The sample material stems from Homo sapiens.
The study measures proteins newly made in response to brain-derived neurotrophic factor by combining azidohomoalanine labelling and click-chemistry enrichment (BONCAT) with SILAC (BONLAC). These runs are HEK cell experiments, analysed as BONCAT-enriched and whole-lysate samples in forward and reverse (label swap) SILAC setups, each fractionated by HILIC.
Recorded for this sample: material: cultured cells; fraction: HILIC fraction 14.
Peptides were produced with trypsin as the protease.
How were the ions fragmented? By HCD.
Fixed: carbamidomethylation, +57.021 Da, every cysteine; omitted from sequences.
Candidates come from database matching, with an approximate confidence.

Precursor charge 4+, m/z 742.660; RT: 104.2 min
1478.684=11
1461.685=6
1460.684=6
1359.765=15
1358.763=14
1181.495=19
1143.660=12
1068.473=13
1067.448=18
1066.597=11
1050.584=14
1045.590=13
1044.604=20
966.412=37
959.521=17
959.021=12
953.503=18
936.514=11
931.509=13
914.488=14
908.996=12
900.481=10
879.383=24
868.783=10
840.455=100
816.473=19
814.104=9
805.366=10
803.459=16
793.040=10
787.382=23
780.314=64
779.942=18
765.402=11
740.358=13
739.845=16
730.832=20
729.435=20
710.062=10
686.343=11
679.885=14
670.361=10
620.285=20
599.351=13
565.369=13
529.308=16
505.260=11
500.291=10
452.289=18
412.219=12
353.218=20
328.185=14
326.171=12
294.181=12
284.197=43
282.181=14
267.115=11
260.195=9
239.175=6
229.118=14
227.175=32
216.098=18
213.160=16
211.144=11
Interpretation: VALRGEDVPLTEQTVSQVLQSAKEQIK picked at isotope +1 [90%]
Elemental formula: C128H220N36O44
Calculated mass: 2965.6084 Da
Intensity explained: 33%
Bonds covered: 10 of 26
Order not shown by the fragments: V1-L3, R4-V8, P9-L10, T11-Q13, T14-V15, S16-Q17, S21-Q25, I26-K27
Fragment annotation: y2 at 260.195; b3 at 284.197; b8-NH3++ at 412.219; y12++ at 679.885; y14++ at 779.942; y7 at 803.459; b8 at 840.455; y8-NH3 at 914.488; y8 at 931.509; b18-NH3++ at 953.503; y17++ at 959.021; y17++ 13C at 959.521; y9 at 1044.604; b10 at 1050.584; y10 at 1143.660; y12 at 1358.763; y12 13C at 1359.765